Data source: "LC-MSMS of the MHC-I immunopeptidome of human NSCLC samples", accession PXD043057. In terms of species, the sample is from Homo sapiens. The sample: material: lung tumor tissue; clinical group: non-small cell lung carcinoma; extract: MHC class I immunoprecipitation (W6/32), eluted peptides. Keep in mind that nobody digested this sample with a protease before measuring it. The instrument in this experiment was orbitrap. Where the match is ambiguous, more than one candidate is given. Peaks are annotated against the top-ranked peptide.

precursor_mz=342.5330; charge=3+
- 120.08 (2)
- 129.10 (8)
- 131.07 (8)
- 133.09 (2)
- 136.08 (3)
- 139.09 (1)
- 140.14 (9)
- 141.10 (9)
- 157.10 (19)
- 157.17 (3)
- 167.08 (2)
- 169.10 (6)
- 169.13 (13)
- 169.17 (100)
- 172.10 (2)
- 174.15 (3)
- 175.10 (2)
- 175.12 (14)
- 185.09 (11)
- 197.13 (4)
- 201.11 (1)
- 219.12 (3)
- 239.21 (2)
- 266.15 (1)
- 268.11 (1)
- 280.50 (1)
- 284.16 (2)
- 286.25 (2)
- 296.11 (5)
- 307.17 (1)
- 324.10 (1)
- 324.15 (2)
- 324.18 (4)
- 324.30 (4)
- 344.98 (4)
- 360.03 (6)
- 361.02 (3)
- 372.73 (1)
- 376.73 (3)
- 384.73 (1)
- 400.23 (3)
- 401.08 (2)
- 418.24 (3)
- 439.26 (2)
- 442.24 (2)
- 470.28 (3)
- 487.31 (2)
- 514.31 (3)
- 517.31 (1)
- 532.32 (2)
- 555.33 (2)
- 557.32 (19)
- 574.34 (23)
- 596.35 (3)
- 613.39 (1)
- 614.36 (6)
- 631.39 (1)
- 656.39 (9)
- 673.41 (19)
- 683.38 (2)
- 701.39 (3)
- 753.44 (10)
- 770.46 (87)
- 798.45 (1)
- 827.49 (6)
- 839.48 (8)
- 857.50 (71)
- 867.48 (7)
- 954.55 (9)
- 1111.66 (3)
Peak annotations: 175.12: y1 +R, 487.31: y4 +GVR, 574.34: y5 +S, 673.41: y6 +V, 770.46: y7 +P, 857.50: y8 +S, 954.55: y9 +P, 169.10: b2 +AP, 470.28: y4-NH3, 557.32: y5-NH3, 656.39: y6-NH3, 753.44: y7-NH3, 376.73: y7-H2O(2+), 839.48: y8-H2O, 141.10: a2, 129.10: int(GV-CO), 157.10: int(GV), 167.08: int(PS-H2O), 169.13: int(PV-CO), 185.09: int(PS), 197.13: int(PV), 266.15: int(SPV-H2O), 284.16: int(SPV), 400.23: int(SGVR), 596.35: int(PVSGVR)
Peptide matches: {"APSPVSGVRR": 0.99}
Mass error: -0.6 ppm
Bonds covered: 7 of 9
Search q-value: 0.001
Protein: Methyl-CpG-binding domain protein 2 (MBD2, Q9UBB5)
Taxon: Homo sapiens
Observed mass: 1024.577 Da